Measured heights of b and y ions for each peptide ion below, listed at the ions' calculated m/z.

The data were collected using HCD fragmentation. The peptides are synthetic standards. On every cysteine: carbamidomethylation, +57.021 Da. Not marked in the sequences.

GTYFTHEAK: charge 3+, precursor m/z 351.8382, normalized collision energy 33
147.113 56 y1
159.076 33 b2
218.150 41 y2
242.629 24 y4^2
293.153 25 y5^2
347.193 50 y3
366.687 19 y6^2
448.219 11 y7^2
484.251 78 y4
585.299 100 y5
732.367 39 y6

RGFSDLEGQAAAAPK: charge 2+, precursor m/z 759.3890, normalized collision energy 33
147.113 20 y1
244.166 100 y2
315.203 19 y3
386.240 7 y4
403.196 6 b7^2
431.706 5 b8^2
448.230 2 b4
457.277 4 y5
495.736 20 b9^2
531.254 44 b10^2
563.257 20 b5
566.773 14 b11^2
602.291 4 b12^2
676.341 7 b6
805.384 21 b7
862.405 6 b8
955.521 2 y10
990.464 13 b9
1061.501 11 b10
1132.538 13 b11
1203.575 23 b12
1274.612 57 b13

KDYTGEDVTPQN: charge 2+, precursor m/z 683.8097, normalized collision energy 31
133.061 13 y1
244.129 3 b2
261.119 9 y2
358.172 100 y3
407.193 3 b3
459.220 11 y4
505.227 2 b9^2
508.240 3 b4
553.754 1 b10^2
565.262 1 b5
694.304 7 b6
809.331 7 b7
908.400 14 b8
1009.447 51 b9
1234.559 5 b11

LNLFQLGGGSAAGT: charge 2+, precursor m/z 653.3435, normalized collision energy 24
120.066 62 y1
177.087 71 y2
228.134 90 b2
248.124 19 y3
319.161 5 y4
341.218 100 b3
488.287 38 b4
520.236 19 y7
577.258 95 y8
616.345 67 b5
690.342 67 y9
729.429 62 b6
786.451 10 b7
818.400 14 y10
900.494 10 b9
965.469 10 y11
987.526 10 b10
1058.563 19 b11
1129.600 19 b12

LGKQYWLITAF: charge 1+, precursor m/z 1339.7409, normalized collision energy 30
299.208 13 b3
427.266 35 b4
590.330 54 b5
776.409 55 b6
889.493 100 b7
1002.577 60 b8
1103.625 19 b9
1174.662 23 b10

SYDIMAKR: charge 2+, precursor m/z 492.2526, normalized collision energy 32
175.119 22 y1
251.103 21 b2
253.149 2 y4^2
303.214 5 y2
309.691 5 y5^2
366.130 40 b3
367.205 12 y6^2
374.251 19 y3
448.737 9 y7^2
479.214 3 b4
505.292 58 y4
618.376 40 y5
733.403 100 y6
896.466 2 y7

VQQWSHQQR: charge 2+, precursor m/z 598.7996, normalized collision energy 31
175.119 32 y1
228.134 77 b2
303.178 11 y2
356.193 26 b3
431.236 28 y3
485.236 15 y7^2
549.265 11 y8^2
568.295 35 y4
655.327 89 y5
841.406 97 y6
969.465 100 y7

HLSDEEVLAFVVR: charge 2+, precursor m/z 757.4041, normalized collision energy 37
175.119 27 y1
251.150 81 b2
274.187 4 y2
338.182 3 b3
373.256 4 y3
453.209 5 b4
520.324 5 y4
582.252 4 b5
591.361 8 y5
704.445 11 y6
711.294 5 b6
803.514 16 y7
810.363 4 b7
923.447 2 b8
932.556 14 y8
994.484 3 b9
1061.599 26 y9
1141.552 2 b10
1176.626 14 y10
1263.658 100 y11
1376.742 32 y12

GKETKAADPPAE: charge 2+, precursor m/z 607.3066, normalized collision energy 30
148.060 7 y1
186.124 14 b2
219.098 3 y2
315.166 5 b3
316.150 25 y3
413.203 100 y4
416.214 4 b4
449.735 11 b9^2
498.261 25 b10^2
528.230 5 y5
533.780 23 b11^2
544.309 4 b5
686.383 7 b7
801.410 58 b8
898.463 11 b9
899.447 10 y9
1028.490 11 y10
1066.553 3 b11

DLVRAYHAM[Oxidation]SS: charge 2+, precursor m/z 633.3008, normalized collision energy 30
193.082 7 y2
229.118 9 b2
340.117 23 y3
411.154 12 y4
428.227 74 b7^2
463.746 100 b8^2
484.288 7 b4
537.263 100 b9^2
548.213 17 y5
555.325 6 b5
575.787 15 y10^2
580.779 30 b10^2
718.388 32 b6
782.314 4 y7
855.447 59 b7
926.484 33 b8
938.415 5 y8

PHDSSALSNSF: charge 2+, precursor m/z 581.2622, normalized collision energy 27
166.086 66 y1
253.118 63 y2
354.669 8 b7^2
367.161 9 y3
398.185 5 b8^2
454.193 13 y4
455.207 14 b9^2
498.723 60 b10^2
524.210 9 b5
595.247 46 b6
708.331 100 b7
795.363 48 b8
909.406 63 b9
996.438 28 b10

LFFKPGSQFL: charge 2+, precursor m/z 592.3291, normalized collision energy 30
132.102 26 y1
261.160 82 b2
279.170 50 y2
389.218 4 b7^2
407.229 2 y3
408.228 9 b3
453.248 12 b8^2
494.261 1 y4
526.782 2 b9^2
535.787 2 y9^2
536.323 2 b4
648.335 100 y6
690.397 1 b6
776.430 31 y7
777.429 12 b7
905.488 49 b8
923.499 90 y8
1052.556 9 b9
1070.567 19 y9